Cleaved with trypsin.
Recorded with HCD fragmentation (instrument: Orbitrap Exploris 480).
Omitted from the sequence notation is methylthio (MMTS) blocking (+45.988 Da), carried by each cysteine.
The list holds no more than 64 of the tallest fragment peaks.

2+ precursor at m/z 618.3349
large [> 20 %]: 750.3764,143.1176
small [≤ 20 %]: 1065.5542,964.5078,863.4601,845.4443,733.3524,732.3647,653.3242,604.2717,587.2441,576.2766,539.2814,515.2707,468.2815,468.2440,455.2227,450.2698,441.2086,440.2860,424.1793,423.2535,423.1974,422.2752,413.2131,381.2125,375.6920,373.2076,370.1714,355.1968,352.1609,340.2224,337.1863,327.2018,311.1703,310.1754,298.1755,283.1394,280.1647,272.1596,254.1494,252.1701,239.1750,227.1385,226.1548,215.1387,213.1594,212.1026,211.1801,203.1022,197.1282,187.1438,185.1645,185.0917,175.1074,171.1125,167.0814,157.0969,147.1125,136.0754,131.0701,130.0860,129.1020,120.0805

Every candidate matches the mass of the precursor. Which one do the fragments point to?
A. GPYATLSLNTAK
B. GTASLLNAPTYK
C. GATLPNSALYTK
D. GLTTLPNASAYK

Select D (GLTTLPNASAYK).

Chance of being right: 0.99
Peak labels: 147.1125 y1 +K, 310.1754 y2 +Y, 381.2125 y3 +A, 468.2440 y4 +S, 539.2814 y5 +A, 653.3242 y6 +N, 750.3764 y7 +P, 375.6920 y7^2, 863.4601 y8 +L, 964.5078 y9 +T, 1065.5542 y10 +T, 171.1125 b2 +GL, 272.1596 b3 +T, 373.2076 b4 +T, 129.1020 y1-18, 130.0860 y1-17, 732.3647 y7-18, 733.3524 y7-17, 845.4443 y8-18, 254.1494 b3-18, 355.1968 b4-18, 468.2815 b5-18, 143.1176 a2, 175.1074 int TT-28, 185.0917 int TT-18, 187.1438 int LT-28, 197.1282 int LT-18, 203.1022 int TT, 212.1026 int PN, 215.1387 int LT, 283.1394 int PNA, 370.1714 int PNAS, 441.2086 int PNASA, 604.2717 int PNASAY, 136.0754 immonium Y